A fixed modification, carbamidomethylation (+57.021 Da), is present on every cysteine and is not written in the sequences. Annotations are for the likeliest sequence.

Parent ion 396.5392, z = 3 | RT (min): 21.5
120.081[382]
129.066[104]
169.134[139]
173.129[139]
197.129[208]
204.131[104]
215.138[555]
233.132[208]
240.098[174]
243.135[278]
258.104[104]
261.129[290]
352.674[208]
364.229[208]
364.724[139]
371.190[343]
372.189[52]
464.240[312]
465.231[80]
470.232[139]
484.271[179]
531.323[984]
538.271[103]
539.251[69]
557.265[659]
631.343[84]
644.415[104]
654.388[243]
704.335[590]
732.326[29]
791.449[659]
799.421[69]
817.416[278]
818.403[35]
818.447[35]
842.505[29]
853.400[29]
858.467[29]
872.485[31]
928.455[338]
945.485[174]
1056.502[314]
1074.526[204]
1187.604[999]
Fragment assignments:
m/z 204.131: y2
m/z 470.232: y4
m/z 557.265: y5
m/z 704.335: y6
m/z 352.674: y6++
m/z 817.416: y7
m/z 945.485: y8
m/z 1074.526: y9
m/z 243.135: b2
m/z 371.190: b3
m/z 484.271: b4
m/z 631.343: b5
m/z 539.251: y5-H2O
m/z 799.421: y7-H2O
m/z 928.455: y8-NH3
m/z 464.240: y8-H2O++
m/z 1056.502: y9-H2O
m/z 215.138: a2
m/z 1187.604: precursor
m/z 120.081: F immonium
Ranking: {"LEQIFSEHGK": "99%"}
Modifications: none
Molecular formula: C53H82N14O17
Monoisotopic mass: 1186.5982 Da
Mass error: -2.1 ppm
Matched intensity: 60%
Protein: 28 kDa ribonucleoprotein, chloroplastic (LOC101499157, A0A1S2Z6C6)
Position in protein: 233-242
Species: Cicer arietinum

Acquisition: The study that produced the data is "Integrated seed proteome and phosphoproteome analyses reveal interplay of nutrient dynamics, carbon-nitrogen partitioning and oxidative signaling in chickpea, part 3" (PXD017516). The sample originates from Cicer arietinum. Phosphoproteome study of chickpea seeds across three sequential developmental phases (nutrient synthesis, accumulation and utilization), spanning the photoheterotrophic developing seed to mature and germinating seeds. TiO2-enriched phosphopeptides from each phase were analysed in triplicate. Proteins were proteolysed with trypsin. Data acquired on TripleTOF 6600.